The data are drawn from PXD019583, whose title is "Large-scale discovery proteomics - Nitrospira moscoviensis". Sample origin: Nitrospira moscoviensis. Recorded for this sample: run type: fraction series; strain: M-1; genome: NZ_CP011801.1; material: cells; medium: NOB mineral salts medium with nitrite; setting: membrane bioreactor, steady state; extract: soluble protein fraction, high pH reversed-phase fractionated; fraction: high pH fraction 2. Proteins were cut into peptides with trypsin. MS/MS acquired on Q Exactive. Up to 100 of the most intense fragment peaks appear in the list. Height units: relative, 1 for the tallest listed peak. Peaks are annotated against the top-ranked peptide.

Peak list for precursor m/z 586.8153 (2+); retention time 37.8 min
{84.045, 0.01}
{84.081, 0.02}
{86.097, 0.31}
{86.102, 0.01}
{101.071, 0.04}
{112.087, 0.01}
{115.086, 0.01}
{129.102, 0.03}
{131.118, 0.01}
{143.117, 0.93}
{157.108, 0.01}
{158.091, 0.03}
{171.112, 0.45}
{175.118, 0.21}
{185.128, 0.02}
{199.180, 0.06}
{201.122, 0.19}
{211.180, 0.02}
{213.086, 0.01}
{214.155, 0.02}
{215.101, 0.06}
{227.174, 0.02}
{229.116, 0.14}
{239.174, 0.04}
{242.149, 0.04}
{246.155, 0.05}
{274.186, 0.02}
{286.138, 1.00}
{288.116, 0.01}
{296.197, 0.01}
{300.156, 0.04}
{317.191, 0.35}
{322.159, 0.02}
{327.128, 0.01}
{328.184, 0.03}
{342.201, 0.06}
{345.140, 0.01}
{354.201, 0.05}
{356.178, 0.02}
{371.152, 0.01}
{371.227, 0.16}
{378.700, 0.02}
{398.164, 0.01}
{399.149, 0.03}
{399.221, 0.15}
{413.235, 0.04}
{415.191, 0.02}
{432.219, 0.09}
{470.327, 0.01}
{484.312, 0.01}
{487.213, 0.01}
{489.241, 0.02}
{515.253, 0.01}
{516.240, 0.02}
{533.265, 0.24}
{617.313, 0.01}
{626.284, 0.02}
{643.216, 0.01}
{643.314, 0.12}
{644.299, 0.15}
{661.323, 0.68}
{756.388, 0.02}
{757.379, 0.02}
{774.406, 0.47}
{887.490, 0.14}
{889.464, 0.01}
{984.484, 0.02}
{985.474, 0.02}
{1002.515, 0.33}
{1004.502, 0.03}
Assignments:
| m/z | ion |
|---|---|
| 175.12 | y1 |
| 246.16 | y2 |
| 317.19 | y3 |
| 432.22 | y4 |
| 533.27 | y5 |
| 661.32 | y6 |
| 774.41 | y7 |
| 887.49 | y8 |
| 1002.52 | y9 |
| 171.11 | b2 |
| 286.14 | b3 |
| 399.22 | b4 |
| 157.11 | y1-H2O |
| 158.09 | y1-NH3 |
| 415.19 | y4-NH3 |
| 515.25 | y5-H2O |
| 516.24 | y5-NH3 |
| 643.31 | y6-H2O |
| 644.30 | y6-NH3 |
| 322.16 | y6-H2O²⁺ |
| 757.38 | y7-NH3 |
| 378.70 | y7-H2O²⁺ |
| 143.12 | a2 |
| 371.23 | a4 |
| 199.18 | internal-LI-CO |
| 201.12 | internal-DL-CO |
| 214.16 | internal-IQ-CO |
| 215.10 | internal-VD |
| 227.17 | internal-LI |
| 229.12 | internal-DL |
| 242.15 | internal-IQ |
| 288.12 | internal-TDA |
| 327.13 | internal-QTD-H2O |
| 328.18 | internal-VDL |
| 342.20 | internal-DLI |
| 345.14 | internal-QTD |
| 84.05 | imm(Q-NH3) |
| 86.10 | imm(L/I) |
| 101.07 | imm(Q) |
| 112.09 | imm(R-NH3) |
Peptide call: AVDLIQTDAAR (prob. 99%)
Modified residues: none; Elemental formula: C49H85N15O18; Precursor mass error: -3.1 ppm; Explained intensity: 92%; From protein: Chromosome partition protein Smc (smc, A0A0K2G869); Location: 617-627; Protein's organism: Nitrospira moscoviensis; Order not shown by the fragments: A1-V2